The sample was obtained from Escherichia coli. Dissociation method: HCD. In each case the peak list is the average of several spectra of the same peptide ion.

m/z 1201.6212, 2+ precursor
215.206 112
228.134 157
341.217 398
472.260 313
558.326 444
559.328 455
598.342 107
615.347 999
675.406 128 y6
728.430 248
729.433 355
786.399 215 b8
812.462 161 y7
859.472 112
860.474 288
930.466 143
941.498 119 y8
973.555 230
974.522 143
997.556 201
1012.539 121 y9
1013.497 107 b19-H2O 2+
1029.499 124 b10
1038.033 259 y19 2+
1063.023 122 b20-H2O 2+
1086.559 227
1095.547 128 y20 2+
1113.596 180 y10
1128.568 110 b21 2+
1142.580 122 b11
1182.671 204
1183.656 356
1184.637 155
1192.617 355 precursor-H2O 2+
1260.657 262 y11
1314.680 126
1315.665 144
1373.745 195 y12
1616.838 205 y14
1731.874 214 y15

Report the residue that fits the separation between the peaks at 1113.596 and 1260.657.
Observed 147.061, residue mass 147.068, matched to phenylalanine (F).

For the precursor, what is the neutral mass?
2401.228 Da; that is (m/z − 1.00728) times 2.

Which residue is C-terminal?
Lysine, written K.

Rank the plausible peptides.
LVDGASKDGWLFTAEHTQSVLK 0.99

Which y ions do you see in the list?
y6, y7, y8, y9, y10, y11, y12, y14, y15, y19 and y20.